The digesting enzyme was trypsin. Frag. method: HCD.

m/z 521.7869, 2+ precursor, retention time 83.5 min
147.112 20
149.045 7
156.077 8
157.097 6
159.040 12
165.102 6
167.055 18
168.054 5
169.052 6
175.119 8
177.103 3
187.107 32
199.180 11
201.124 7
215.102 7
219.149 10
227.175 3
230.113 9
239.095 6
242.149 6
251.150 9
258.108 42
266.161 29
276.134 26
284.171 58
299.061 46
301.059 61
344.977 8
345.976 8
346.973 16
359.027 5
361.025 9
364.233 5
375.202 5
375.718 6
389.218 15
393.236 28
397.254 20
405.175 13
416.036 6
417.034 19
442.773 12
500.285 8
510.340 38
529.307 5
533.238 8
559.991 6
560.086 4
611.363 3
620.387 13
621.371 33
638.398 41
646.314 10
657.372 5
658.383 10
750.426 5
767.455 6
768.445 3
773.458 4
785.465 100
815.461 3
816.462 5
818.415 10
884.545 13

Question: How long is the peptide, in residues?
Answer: 8 amino acid residues.

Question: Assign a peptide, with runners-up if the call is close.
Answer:
#1 [Carbamyl]-DVFQLIHK (confidence 0.99)

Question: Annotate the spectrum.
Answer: 147.112 y1, 284.171 y2, 397.254 y3, 510.340 y4, 638.398 y5, 785.465 y6, 393.236 y6(2+), 442.773 y7(2+), 159.040 b1, 258.108 b2, 405.175 b3, 533.238 b4, 646.314 b5, 266.161 y2-H2O, 621.371 y5-NH3, 768.445 y6-NH3, 230.113 a2, 199.180 int. LI-CO, 227.175 int. LI, 242.149 int. QL, 251.150 int. IH, 276.134 int. FQ, 364.233 int. LIH, 375.202 int. VFQ, 389.218 int. FQL